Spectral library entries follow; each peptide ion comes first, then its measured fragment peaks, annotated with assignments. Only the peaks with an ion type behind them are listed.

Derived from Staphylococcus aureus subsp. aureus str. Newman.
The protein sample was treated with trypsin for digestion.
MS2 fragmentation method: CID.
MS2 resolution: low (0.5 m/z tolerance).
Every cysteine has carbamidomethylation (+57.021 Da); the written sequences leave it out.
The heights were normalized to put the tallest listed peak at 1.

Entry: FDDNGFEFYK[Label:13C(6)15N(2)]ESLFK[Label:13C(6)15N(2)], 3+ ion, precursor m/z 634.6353
[
peak 235.13 0.02 <a2+>
peak 263.13 0.05 <b2+>
peak 604.09 0.03 <y9++>
peak 677.48 0.07 <y10++>
peak 705.94 0.22 <y11++>
peak 763.02 0.19 <y12++>
peak 811.79 0.13 <y13-H2O++ or y13-NH3++>
peak 820.48 1.00 <y13++>
peak 869.22 0.10 <y14-H2O++ or y14-NH3++>
peak 877.86 0.33 <y14++>
]
Confidence: firm

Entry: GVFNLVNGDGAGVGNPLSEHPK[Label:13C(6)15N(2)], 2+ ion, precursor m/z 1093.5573
[
peak 613.35 0.17 <b6-NH3+>
peak 630.43 0.13 <b6+>
peak 815.50 0.60 <y7+>
peak 916.50 0.15 <b9+>
peak 929.68 0.19 <y8+>
peak 986.51 0.84 <y9+>
peak 1015.68 0.19 <y20++>
peak 1027.56 0.11 <b11-NH3+>
peak 1044.63 0.13 <b11+>
peak 1200.60 0.17 <b13+>
peak 1270.73 1.00 <y13+>
peak 1371.78 0.12 <b15+>
peak 1385.87 0.12 <y14+>
peak 1442.81 0.58 <y15+>
peak 1556.83 0.82 <y16+>
peak 1655.94 0.35 <y17+>
peak 1935.09 0.21 <b20+>
]
Confidence: firm